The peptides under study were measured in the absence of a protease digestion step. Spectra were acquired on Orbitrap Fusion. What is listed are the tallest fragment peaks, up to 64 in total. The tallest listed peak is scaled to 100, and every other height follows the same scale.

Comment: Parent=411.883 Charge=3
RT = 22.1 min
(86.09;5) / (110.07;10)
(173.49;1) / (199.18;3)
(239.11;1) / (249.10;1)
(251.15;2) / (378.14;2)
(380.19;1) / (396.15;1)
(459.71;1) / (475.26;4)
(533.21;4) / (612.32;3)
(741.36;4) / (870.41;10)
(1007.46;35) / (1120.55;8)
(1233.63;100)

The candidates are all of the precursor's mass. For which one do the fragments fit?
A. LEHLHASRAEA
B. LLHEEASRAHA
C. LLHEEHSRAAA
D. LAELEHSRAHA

Option C, LLHEEHSRAAA. Totals of matched b and y ions: 3 for A, 5 for B, 7 for C and 1 for D.

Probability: 99%
Peaks accounted for:
ion	m/z
L/I immonium	86.09
H immonium	110.07
a2	199.18
int LH	251.15
int HEE-H2O	378.14
b6++	380.19
int HEE	396.15
y5	475.26
int HEEH	533.21
y6	612.32
y7	741.36
y8	870.41
y9	1007.46
y10	1120.55
p	1233.63